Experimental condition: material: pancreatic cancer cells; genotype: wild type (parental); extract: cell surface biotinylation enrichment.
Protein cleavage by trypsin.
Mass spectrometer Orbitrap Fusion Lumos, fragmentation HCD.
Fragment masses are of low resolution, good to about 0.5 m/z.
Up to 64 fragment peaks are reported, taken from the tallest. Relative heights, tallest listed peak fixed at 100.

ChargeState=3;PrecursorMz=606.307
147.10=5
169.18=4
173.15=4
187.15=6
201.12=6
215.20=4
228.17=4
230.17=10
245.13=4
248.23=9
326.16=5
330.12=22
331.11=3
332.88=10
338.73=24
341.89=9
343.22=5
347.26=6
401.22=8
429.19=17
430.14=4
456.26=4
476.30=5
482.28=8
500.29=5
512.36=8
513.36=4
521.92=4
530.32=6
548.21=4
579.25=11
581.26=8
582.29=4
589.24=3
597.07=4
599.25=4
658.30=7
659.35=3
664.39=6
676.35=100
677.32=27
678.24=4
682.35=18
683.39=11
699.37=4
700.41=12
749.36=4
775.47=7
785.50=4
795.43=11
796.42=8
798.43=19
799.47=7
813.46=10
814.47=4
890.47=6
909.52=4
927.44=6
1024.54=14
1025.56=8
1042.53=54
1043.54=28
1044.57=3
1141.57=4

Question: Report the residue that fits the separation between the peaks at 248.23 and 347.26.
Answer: gap=99.03; residue=valine (V); residue mass=99.07

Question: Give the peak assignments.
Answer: y1 at 147.10 | y2 at 248.23 | y3 at 347.26 | y4 at 476.30 | y5 at 579.25 | y6 at 676.35 | y6^2 at 338.73 | y7 at 775.47 | y8 at 890.47 | b2 at 245.13 | b4 at 500.29 | b5 at 599.25 | b6 at 700.41 | b7 at 813.46 | b8 at 927.44 | b9 at 1042.53 | b9^2 at 521.92 | b10 at 1141.57 | y2-H2O at 230.17 | y6-H2O at 658.30 | b3-H2O at 326.16 | b4-H2O at 482.28 | b5-H2O at 581.26 | b6-H2O at 682.35 | b7-H2O at 795.43 | b8-H2O at 909.52 | b9-H2O at 1024.54 | y6 M+1 at 677.32 | b7 M+1 at 814.47 | b9-H2O M+1 at 1025.56 | b9 M+1 at 1043.54

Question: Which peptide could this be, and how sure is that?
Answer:
#1 EDVRVTLNDVPCEVTK	firm

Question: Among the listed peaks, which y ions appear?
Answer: y1, y2, y3, y4, y5, y6, y7 and y8.

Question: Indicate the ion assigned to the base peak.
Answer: The signal at m/z 676.35 corresponds to y6, namely the last 6 residues (PCEVTK), charge 1+.

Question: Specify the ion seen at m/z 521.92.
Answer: m/z 521.92 is labelled b9^2, which refers to the first 9 residues (EDVRVTLND), charge 2+.

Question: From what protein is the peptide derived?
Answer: Plexin-B2 (Plxnb2, B2RXS4), residues 929 to 944; it is shared, with other genes numbering 1.